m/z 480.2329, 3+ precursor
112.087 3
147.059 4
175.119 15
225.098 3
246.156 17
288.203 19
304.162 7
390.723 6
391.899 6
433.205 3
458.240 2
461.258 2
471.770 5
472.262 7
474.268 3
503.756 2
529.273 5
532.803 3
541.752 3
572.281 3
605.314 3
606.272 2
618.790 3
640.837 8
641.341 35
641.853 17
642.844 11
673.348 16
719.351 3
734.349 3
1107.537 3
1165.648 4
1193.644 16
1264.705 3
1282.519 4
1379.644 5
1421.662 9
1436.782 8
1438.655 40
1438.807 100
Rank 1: RAETAC(+71.04)FREER
Estimated probability: 0.90
Chemical formula: C58H95N21O20S
Mass error: -1.0 ppm
Intensity explained: 12%
Bond coverage: 7 of 10
Measured neutral mass: 1437.677 Da
Order not shown by the fragments: R1-A2, C6-R8
Marked peaks: {"y1": 175.119, "y2": 304.162, "y3": 433.205, "y8²⁺": 541.752, "y9²⁺": 606.272, "b4": 458.240, "b5": 529.273, "b8²⁺": 503.756, "y4-NH3": 572.281, "y5-NH3": 719.351, "R-NH3 immonium": 112.087}

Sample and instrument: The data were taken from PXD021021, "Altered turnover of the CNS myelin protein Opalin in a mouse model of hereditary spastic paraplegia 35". The sample is from Mus musculus. The proteins were cleaved with trypsin. Instrument of acquisition: LTQ Orbitrap Velos. Peaks come from MaxQuant's processed lists, in which most multiply charged fragments are given as 1+.